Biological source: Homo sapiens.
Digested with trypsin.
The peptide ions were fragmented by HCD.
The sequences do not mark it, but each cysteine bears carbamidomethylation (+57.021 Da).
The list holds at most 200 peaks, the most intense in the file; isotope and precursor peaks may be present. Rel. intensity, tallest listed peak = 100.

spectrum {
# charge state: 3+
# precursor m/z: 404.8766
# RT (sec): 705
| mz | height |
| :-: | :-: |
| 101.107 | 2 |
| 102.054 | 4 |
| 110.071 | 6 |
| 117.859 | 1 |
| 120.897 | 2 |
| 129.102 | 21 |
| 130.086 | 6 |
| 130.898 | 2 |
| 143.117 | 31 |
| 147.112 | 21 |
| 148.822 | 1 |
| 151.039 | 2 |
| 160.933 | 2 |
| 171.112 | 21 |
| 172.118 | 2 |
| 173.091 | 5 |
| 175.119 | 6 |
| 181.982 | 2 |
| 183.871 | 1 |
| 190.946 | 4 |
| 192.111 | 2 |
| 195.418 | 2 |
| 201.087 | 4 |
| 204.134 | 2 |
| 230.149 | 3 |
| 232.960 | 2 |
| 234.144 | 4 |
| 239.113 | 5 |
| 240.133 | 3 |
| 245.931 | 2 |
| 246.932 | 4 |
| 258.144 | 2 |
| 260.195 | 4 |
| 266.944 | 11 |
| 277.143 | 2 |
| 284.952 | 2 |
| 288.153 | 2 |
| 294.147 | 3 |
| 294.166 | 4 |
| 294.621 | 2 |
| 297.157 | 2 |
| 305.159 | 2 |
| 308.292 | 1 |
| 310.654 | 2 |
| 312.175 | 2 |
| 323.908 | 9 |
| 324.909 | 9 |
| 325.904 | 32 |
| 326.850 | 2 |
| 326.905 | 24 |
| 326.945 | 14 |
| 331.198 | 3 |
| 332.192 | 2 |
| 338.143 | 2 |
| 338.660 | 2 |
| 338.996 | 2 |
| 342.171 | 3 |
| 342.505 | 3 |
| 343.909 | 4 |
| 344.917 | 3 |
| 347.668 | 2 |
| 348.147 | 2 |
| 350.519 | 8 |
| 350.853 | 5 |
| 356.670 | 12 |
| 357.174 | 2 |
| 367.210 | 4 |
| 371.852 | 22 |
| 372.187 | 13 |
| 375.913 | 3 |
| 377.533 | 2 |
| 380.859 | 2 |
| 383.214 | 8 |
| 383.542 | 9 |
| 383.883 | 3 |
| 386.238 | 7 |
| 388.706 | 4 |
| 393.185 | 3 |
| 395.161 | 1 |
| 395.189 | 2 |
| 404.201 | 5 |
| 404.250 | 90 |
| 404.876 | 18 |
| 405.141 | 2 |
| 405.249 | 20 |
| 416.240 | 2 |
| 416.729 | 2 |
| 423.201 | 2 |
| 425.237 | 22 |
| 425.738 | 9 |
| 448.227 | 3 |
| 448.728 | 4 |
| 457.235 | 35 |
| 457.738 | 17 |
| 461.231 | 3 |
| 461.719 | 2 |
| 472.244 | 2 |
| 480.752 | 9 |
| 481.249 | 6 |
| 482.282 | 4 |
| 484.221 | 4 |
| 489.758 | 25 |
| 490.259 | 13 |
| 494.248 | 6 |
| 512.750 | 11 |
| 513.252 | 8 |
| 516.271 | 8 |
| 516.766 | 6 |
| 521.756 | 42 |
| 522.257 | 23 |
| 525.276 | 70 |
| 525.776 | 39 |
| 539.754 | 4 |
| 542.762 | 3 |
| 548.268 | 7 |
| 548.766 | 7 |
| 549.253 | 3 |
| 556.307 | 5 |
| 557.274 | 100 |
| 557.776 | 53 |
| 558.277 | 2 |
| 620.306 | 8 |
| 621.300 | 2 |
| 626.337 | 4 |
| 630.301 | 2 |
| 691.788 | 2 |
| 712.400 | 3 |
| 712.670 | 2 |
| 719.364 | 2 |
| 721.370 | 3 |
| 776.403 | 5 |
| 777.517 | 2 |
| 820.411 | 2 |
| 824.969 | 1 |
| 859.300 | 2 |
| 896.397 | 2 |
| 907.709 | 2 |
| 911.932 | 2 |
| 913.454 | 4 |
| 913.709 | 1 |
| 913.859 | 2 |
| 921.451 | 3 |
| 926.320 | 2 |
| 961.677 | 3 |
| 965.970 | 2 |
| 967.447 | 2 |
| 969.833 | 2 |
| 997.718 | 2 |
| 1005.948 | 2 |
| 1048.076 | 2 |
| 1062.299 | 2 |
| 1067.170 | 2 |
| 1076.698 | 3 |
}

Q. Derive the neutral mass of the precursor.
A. In daltons, 1211.608, from (m/z − 1.00728) × 3.

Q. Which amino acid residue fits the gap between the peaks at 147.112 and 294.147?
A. The spacing comes out at 147.035. That corresponds to methionine (M) with oxidation, residue mass 147.035.

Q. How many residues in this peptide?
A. 10 residues in total.

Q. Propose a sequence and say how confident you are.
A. VAEHRPQTM[Oxidation]K
Conf.: 99%

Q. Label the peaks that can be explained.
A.
m/z 101.107: imm(K)
m/z 102.054: imm(E)
m/z 110.071: imm(H)
m/z 129.102: y1-H2O
m/z 130.086: y1-NH3
m/z 143.117: a2
m/z 147.112: y1
m/z 171.112: b2
m/z 173.091: int. AE-CO
m/z 201.087: int. AE
m/z 230.149: y2-CH4SO
m/z 288.153: b5-H2O++
m/z 294.147: y2
m/z 294.166: int. HR
m/z 297.157: b5++
m/z 305.159: y7+++
m/z 310.654: y5++
m/z 331.198: y3-CH4SO
m/z 338.143: int. AEH
m/z 371.852: y9+++
m/z 372.187: y9+++ M+1
m/z 383.542: parent-CH4SO+++
m/z 388.706: y6++
m/z 404.876: parent+++
m/z 425.237: y7-CH4SO++
m/z 425.738: y7-CH4SO++ M+1
m/z 448.227: y7-H2O++
m/z 448.728: y7-H2O++ M+1
m/z 457.235: y7++
m/z 457.738: y7++ M+1
m/z 489.758: y8-CH4SO++
m/z 490.259: y8-CH4SO++ M+1
m/z 494.248: int. AEHR
m/z 512.750: y8-H2O++
m/z 513.252: y8-H2O++ M+1
m/z 521.756: y8++
m/z 522.257: y8++ M+1
m/z 525.276: y9-CH4SO++
m/z 525.776: y9-CH4SO++ M+1
m/z 548.268: y9-H2O++
m/z 548.766: y9-H2O++ M+1
m/z 556.307: y5-CH4SO
m/z 557.274: y9++
m/z 557.776: y9++ M+1
m/z 558.277: y9++ M+2
m/z 620.306: y5
m/z 776.403: y6
m/z 913.454: y7